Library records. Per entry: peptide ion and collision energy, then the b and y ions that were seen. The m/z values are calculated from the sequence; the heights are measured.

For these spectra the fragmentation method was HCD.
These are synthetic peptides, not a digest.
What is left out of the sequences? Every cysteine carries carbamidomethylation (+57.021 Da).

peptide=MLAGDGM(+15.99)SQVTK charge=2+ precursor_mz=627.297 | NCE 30
147.113|6 y1 / 245.132|59 b2
248.160|14 y2 / 316.169|16 b3
347.229|6 y3 / 441.205|2 y8(2+)
469.716|3 y9(2+) / 475.287|4 y4
488.217|2 b5 / 505.235|20 y10(2+)
561.777|8 y11(2+) / 562.320|10 y5
709.355|3 y6 / 766.376|20 y7
881.403|13 y8 / 938.425|52 y9
1009.462|100 y10 / 1122.546|10 y11

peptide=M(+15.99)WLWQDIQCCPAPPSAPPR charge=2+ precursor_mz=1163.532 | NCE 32
175.119|14 y1 / 272.172|6 y2
334.122|64 b2 / 369.224|67 y3
440.262|8 y4 / 447.206|73 b3
624.346|14 y6 / 633.285|14 b4
721.399|100 y7 / 876.371|5 b6
889.489|43 y9 / 1049.520|14 y10
1209.550|20 y11 / 1337.609|24 y12
1450.693|5 y13 / 1565.720|5 y14

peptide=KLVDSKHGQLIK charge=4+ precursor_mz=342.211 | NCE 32
147.113|100 y1 / 242.186|15 b2
260.197|47 y2 / 289.168|4 b8(3+)
304.187|26 y8(3+) / 341.255|9 b3
348.214|19 y6(2+) / 373.281|17 y3
412.261|6 y7(2+) / 455.777|13 y8(2+)
456.282|21 b4 / 501.340|2 y4
513.291|13 y9(2+) / 558.361|21 y5
562.825|6 y10(2+) / 695.420|23 y6

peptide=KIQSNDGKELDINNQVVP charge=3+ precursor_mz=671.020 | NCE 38
116.071|100 y1 / 215.139|21 y2
242.186|7 b2 / 370.245|10 b3
500.757|5 b9(2+) / 557.299|7 b10(2+)
571.320|3 b5 / 614.812|43 b11(2+)
671.354|25 b12(2+) / 686.347|14 b6
728.376|13 b13(2+) / 743.368|4 b7
785.397|9 b14(2+) / 849.426|10 b15(2+)
871.463|4 b8 / 1000.506|5 b9
1113.590|2 b10 / 1228.617|4 b11

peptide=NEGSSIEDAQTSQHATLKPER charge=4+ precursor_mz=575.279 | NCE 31
175.119|8 y1 / 244.093|39 b2
301.114|9 b3 / 388.146|5 b4
401.214|41 y3 / 423.230|4 y11(3+)
476.272|13 y8(2+) / 527.938|8 y14(3+)
570.952|8 y15(3+) / 583.817|37 y10(2+)
588.262|10 b6 / 608.646|11 y16(3+)
634.341|77 y11(2+) / 642.393|8 y5
685.675|7 y19(3+) / 698.371|31 y12(2+)
733.889|36 y13(2+) / 743.441|16 y6
791.403|62 y14(2+) / 814.478|12 y7
832.332|9 b8 / 855.924|100 y15(2+)
912.466|18 y16(2+) / 951.537|8 y8
955.982|5 y17(2+)

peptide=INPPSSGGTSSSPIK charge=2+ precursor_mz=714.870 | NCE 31
147.113|2 y1 / 228.134|6 b2
357.250|2 y3 / 552.780|8 y12(2+)
601.307|100 y13(2+) / 833.436|2 y9
920.468|2 y10 / 1007.500|3 y11
1104.553|8 y12 / 1201.606|6 y13

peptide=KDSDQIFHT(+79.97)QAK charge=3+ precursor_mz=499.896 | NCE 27
147.113|41 y1 / 218.150|14 y2
287.627|6 b5(2+) / 332.644|19 y5(2+)
346.208|11 y3 / 406.179|22 y6(2+)
446.188|16 b4 / 486.233|8 b8(2+)
526.750|12 y8(2+) / 574.247|35 b5
584.263|7 y9(2+) / 627.779|57 y10(2+)
664.281|37 y5 / 676.288|20 b11(2+)
685.293|100 y11(2+) / 687.331|36 b6
811.350|42 y6 / 834.399|13 b7

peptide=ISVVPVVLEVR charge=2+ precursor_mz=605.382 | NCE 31
175.119|2 y1 / 201.123|8 b2
274.187|3 y2 / 300.192|19 b3
399.260|7 b4 / 403.230|1 y3
406.255|19 y7(2+) / 455.790|3 y8(2+)
516.314|2 y4 / 615.382|5 y5
714.451|3 y6 / 811.504|100 y7
910.572|10 y8 / 1009.640|5 y9
1096.672|4 y10

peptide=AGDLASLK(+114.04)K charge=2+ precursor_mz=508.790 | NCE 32
129.066|13 b2 / 147.113|14 y1
244.093|83 b3 / 357.177|13 b4
387.248|2 y6(2+) / 389.251|33 y2
428.214|7 b5 / 444.761|3 y7(2+)
473.272|2 y8(2+) / 502.335|16 y3
589.367|76 y4 / 660.404|100 y5
773.488|20 y6 / 870.468|3 b8
888.515|11 y7 / 945.536|7 y8

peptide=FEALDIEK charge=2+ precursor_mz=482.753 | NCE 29
147.113|12 y1 / 276.155|16 y2
277.118|35 b2 / 348.155|7 b3
389.239|11 y3 / 504.266|15 y4
576.266|2 b5 / 617.350|16 y5
688.388|100 y6 / 817.430|37 y7

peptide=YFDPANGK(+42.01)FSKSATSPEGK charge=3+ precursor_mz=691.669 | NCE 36
147.113|52 y1 / 204.134|57 y2
311.139|32 b2 / 333.177|6 y3
426.166|21 b3 / 430.230|100 y4
517.262|39 y5 / 618.309|9 y6
683.354|8 y13(2+) / 689.346|11 y7
740.376|51 y14(2+) / 775.894|22 y15(2+)
776.378|71 y8 / 824.420|74 y16(2+)
881.934|8 y17(2+) / 904.473|21 y9
991.505|40 y10 / 1138.574|42 y11
1297.621|8 b11 / 1365.701|8 y13

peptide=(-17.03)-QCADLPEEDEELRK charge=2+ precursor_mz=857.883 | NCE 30
147.113|1 y1 / 272.070|31 b2
303.214|3 y2 / 343.107|25 b3
416.298|5 y3 / 458.134|83 b4
545.341|4 y4 / 571.218|4 b5
572.778|47 y9(2+) / 629.320|18 y10(2+)
674.383|8 y5 / 686.833|2 y11(2+)
722.352|1 y12(2+) / 789.410|8 y6
918.453|10 y7 / 1047.495|8 y8
1144.548|100 y9 / 1257.632|4 y10
1372.659|2 y11